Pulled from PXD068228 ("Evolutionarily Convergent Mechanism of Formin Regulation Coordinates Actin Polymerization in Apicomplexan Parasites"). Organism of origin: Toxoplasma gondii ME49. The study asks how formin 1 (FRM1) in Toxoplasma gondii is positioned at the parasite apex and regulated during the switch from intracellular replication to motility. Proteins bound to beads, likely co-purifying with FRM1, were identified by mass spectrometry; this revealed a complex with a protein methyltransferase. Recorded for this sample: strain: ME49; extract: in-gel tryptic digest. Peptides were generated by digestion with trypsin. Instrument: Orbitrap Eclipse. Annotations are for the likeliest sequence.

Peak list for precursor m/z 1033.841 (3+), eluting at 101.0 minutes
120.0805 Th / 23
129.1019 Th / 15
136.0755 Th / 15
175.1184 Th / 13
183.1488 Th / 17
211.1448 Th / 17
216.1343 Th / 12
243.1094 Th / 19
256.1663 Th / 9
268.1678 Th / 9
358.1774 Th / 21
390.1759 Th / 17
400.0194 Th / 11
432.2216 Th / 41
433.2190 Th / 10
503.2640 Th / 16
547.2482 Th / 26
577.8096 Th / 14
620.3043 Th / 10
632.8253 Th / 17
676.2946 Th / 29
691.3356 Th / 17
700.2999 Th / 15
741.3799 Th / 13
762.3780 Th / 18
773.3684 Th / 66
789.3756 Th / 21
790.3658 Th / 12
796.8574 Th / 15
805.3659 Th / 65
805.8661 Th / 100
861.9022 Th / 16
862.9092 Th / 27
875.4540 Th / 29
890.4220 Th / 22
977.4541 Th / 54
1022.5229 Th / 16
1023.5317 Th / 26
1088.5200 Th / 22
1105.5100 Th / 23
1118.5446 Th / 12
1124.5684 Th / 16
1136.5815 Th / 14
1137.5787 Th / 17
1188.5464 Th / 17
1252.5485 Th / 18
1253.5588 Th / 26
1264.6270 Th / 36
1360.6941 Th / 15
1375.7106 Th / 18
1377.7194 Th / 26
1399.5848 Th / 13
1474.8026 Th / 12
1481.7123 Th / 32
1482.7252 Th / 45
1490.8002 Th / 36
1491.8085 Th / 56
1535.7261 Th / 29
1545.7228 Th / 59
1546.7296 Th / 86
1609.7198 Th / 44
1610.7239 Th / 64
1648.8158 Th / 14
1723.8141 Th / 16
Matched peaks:
805.8661	y13 2+ isotope
1546.7296	y13-CH4SO isotope
773.3684	y13-CH4SO 2+
805.3659	y13 2+
1610.7239	y13 isotope
1545.7228	y13-CH4SO
1491.8085	b14 isotope
977.4541	y8
1609.7198	y13
432.2216	y3
1490.8002	b14
1264.6270	b12
875.4540	b9
676.2946	y5
547.2482	y4
1253.5588	y10 isotope
1377.7194	b13
1105.5100	y9
120.0805	Imm-F
890.4220	y7
358.1774	int(PLM[Oxidation])
789.3756	y6
243.1094	int(NQ)
762.3780	b8
1252.5485	y10
632.8253	b12 2+
390.1759	int(FNQ)
691.3356	b7
1137.5787	b11 isotope
211.1448	int(LP)
1188.5464	y10-CH4SO
183.1488	int(LP-CO)
503.2640	b10-NH3 2+
1022.5229	b10
861.9022	y14 2+
796.8574	y13-NH3 2+
1360.6941	b13-NH3
700.2999	y11 2+
1136.5815	b11
175.1184	y1
1399.5848	y11
216.1343	b2
620.3043	b6
256.1663	int(AAL)
Suggested sequence: SKEFGAAALFNQILPLM[Oxidation]M[Oxidation]QSTLEDQER
Probability correct: 0.99
Not ruled out: none found
Cleavages seen: 20 of 26 | Species: Toxoplasma gondii | Neutral mass: 3098.501 Da